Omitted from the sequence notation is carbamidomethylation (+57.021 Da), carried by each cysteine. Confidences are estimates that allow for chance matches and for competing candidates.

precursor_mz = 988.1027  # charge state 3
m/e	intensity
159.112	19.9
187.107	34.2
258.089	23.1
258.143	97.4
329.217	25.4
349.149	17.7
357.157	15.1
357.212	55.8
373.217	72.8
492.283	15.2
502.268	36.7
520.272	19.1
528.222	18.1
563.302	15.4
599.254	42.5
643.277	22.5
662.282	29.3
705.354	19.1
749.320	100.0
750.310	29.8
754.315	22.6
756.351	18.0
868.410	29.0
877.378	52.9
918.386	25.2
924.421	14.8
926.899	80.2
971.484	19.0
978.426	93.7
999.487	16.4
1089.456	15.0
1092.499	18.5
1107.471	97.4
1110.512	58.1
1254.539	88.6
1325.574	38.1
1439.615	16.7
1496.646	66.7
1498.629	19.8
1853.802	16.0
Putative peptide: SVAVYGQYGGQPCVGNAFETQSCEPTR
Conf.: 0.99
Alternative assignments: none in contention
Mods: only the fixed ones
Chemical formula: C125H188N36O44S2
Calculated mass: 2961.3022 Da
Protein: Complement component C7 (C7, P10643)
Residues: 51-77
Taxon: Homo sapiens
Neutral mass: 2961.286 Da
Annotated peaks: 749.320 y6, 258.143 b3, 1107.471 y9, 978.426 y8, 1254.539 y10, 926.899 y16^2, 373.217 y3, 1496.646 y13, 1110.512 b11, 357.212 b4, 877.378 y7, 599.254 int. PCVGNA, 1325.574 y11, 502.268 y4, 187.107 b2, 662.282 y5, 868.410 b8, 329.217 a4, 918.386 y16-NH3^2, 258.089 int. PC, 159.112 a2, 520.272 b5, 705.354 b7, 1092.499 b11-H2O, 528.222 int. PCVGN, 349.149 int. YGQ, 1439.615 y12, 492.283 a5, 357.157 int. PCV, 1089.456 y9-H2O

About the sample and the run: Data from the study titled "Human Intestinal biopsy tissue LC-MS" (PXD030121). In terms of species, the sample is from Homo sapiens. Sample conditions: material: colon biopsy tissue; clinical group: severe ulcerative colitis; treatment: none (no infliximab history). Enzyme used for proteolysis: trypsin. Recorded with HCD fragmentation (instrument: Orbitrap Exploris 480).